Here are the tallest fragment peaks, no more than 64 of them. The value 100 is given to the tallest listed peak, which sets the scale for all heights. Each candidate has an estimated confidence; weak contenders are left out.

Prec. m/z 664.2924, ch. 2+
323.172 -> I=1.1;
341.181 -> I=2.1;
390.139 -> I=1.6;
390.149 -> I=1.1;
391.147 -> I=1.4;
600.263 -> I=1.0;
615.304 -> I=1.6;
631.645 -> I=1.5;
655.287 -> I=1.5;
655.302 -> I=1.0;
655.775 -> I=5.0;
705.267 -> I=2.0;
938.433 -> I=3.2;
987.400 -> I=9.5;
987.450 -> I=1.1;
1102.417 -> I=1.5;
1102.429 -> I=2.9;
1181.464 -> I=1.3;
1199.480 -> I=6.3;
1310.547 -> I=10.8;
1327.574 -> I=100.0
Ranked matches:
1. KPDPANWEY[Phospho]K (confidence 0.99)
Molecular formula: C58H83N14O20P; Share of listed intensity explained: 88%; Bond coverage: 6 of 9; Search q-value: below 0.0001; From protein: Nuclear exosome regulator NRDE2 (NRDE2, Q9H7Z3); Neutral mass: 1326.570 Da; Residues the ladder does not order: P4-N6, W7-E8
Fragment annotation:
y2: 390.139
y4: 705.267
y7: 987.400
y8: 1102.429
y9: 1199.480
b3: 341.181
b8: 938.433
b9: 1181.464
b3-H2O: 323.172
prec-H3PO4++: 615.304
prec-H2O++: 655.287
prec-NH3++: 655.775
prec: 1327.574

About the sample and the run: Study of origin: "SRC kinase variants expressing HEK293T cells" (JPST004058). Taxon: Homo sapiens. Conditions of this sample: strain: HEK293T; material: cell lysate; extract: TiO2 phosphopeptide enrichment. Proteolysis: trypsin.